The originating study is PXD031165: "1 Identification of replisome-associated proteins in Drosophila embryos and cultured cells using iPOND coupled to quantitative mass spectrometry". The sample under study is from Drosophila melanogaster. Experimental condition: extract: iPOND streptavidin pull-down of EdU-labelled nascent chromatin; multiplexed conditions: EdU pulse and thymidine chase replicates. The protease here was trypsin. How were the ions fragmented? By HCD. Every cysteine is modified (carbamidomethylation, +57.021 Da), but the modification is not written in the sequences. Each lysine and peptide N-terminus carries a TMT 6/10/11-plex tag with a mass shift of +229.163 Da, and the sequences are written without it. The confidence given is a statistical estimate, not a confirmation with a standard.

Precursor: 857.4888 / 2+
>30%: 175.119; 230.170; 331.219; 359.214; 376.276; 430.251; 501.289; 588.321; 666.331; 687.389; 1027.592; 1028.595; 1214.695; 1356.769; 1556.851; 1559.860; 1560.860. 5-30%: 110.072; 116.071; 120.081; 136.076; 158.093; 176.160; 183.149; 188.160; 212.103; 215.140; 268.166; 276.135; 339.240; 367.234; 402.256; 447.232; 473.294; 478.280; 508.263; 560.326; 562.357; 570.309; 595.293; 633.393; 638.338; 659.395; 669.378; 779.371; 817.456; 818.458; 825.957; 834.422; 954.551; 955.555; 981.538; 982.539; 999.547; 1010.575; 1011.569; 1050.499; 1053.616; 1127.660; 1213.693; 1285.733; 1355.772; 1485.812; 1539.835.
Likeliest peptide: EAASVPLGVLTSGQR
Conf.: confident, 99%
PTMs: only the fixed ones; Chemical formula: C71[13C]4H129N20[15N]O24; Calculated monoisotopic mass: 1712.9624 Da; Precursor error: +0.4 ppm; Cleavages seen: 10 of 14; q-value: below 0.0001; Organism: Drosophila melanogaster; Precursor neutral mass: 1712.963 Da; Order not fixed by the main ion series: P6-L7, L10-T11, S12-Q14
Ions assigned: 158.093 = y1-NH3, 175.119 = y1, 230.170 = cleaved tag, 268.166 = int. PLG, 331.219 = a1, 359.214 = b1, 367.234 = int. VPLG, 402.256 = a2, 430.251 = b2, 447.232 = y4, 473.294 = a3, 501.289 = b3, 560.326 = a4, 570.309 = b4-H2O, 588.321 = b4, 659.395 = a5, 669.378 = b5-H2O, 687.389 = b5, 817.456 = y8, 818.458 = y8 isotope, 954.551 = b8, 1027.592 = y10, 1053.616 = b9, 1213.693 = y12, 1355.772 = y14